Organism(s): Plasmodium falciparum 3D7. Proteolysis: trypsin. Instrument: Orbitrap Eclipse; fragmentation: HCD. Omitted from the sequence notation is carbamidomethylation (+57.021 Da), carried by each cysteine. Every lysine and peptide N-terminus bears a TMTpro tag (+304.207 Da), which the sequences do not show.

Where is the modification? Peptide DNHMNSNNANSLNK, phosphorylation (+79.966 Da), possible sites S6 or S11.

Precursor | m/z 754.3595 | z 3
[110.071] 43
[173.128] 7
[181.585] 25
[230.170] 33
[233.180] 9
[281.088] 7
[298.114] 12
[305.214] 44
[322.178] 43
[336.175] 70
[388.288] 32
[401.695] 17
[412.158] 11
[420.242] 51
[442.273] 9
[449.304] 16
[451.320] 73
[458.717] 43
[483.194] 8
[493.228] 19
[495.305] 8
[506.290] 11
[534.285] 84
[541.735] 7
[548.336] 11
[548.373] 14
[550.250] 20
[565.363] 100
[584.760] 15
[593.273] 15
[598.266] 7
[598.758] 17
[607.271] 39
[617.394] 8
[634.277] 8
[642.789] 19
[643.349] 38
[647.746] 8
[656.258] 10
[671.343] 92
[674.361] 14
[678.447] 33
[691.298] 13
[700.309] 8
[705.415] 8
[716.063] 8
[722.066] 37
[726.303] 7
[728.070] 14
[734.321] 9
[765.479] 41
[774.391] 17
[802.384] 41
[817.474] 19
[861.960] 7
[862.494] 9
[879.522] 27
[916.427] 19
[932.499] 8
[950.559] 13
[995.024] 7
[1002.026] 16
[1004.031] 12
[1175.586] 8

S6 fits y4 at 765.479, y5 at 879.522 and y6 at 950.559; the alternative, S11, fails to. The modified site is S6, giving DNHMNS[+79.9663]NNANSLNK.

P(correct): 99%
Fragment assignments:
110.071  imm. H
305.214  intact tag
336.175  b3^2+
401.695  b4^2+
420.242  b1
451.320  y1
458.717  b5^2+
493.228  b6-H3PO4^2+
506.290  a2
534.285  b2
548.336  y2-NH3
550.250  b7-H3PO4^2+
565.363  y2
607.271  b8-H3PO4^2+
642.789  b9-H3PO4^2+
643.349  a3
647.746  b8-NH3^2+
656.258  b8^2+
671.343  b3
678.447  y3
765.479  y4
774.391  a4
802.384  b4
862.494  y5-NH3
879.522  y5
916.427  b5
950.559  y6